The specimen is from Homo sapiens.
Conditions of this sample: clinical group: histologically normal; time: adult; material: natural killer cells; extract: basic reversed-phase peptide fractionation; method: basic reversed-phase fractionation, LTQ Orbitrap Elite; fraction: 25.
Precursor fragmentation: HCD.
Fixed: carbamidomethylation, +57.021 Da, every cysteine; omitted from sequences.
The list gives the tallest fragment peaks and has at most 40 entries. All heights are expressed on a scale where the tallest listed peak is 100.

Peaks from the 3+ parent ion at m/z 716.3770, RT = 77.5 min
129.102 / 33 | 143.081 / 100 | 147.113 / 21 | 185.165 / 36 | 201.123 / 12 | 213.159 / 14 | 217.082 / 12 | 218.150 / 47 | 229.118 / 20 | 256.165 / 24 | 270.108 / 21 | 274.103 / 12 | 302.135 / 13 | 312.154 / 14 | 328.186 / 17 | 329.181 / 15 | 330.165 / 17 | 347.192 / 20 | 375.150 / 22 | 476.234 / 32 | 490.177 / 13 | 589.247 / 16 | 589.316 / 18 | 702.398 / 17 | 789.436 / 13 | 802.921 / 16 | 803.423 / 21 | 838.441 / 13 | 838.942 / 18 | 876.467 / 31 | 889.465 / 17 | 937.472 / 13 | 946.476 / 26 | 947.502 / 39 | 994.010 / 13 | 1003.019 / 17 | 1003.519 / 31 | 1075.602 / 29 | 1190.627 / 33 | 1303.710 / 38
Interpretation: [Carbamyl]-VLDTASDVLDKASSLIEEAK, firm, 99%
Theoretical neutral mass: 2146.1005 Da | Protein: Talin-1 (TLN1, Q9Y490) | Location: 1151-1170 | Taxon: Homo sapiens | Measured neutral mass: 2146.109 Da | Order taken from the database: D3-T4, S6-V8
Annotation: y(1)-H2O+ = 129.102; b(1)+ = 143.081; y(1)+ = 147.113; internal VL-CO = 185.165; y(2)-NH3+ = 201.123; internal VL = 213.159; internal DT = 217.082; y(2)+ = 218.150; internal LD = 229.118; b(2)+ = 256.165; internal ASD = 274.103; internal SDV = 302.135; internal DVL = 328.186; y(3)-H2O+ = 329.181; y(3)-NH3+ = 330.165; y(3)+ = 347.192; internal DTAS = 375.150; y(4)+ = 476.234; y(5)+ = 589.316; y(6)+ = 702.398; y(7)+ = 789.436; y(15)++ = 802.921; y(15)++ isotope = 803.423; y(16)++ = 838.441; y(16)++ isotope = 838.942; y(8)+ = 876.467; y(18)-H2O++ = 937.472; y(18)++ = 946.476; y(9)+ = 947.502; y(19)-H2O++ = 994.010; y(19)++ = 1003.019; y(19)++ isotope = 1003.519; y(10)+ = 1075.602; y(11)+ = 1190.627; y(12)+ = 1303.710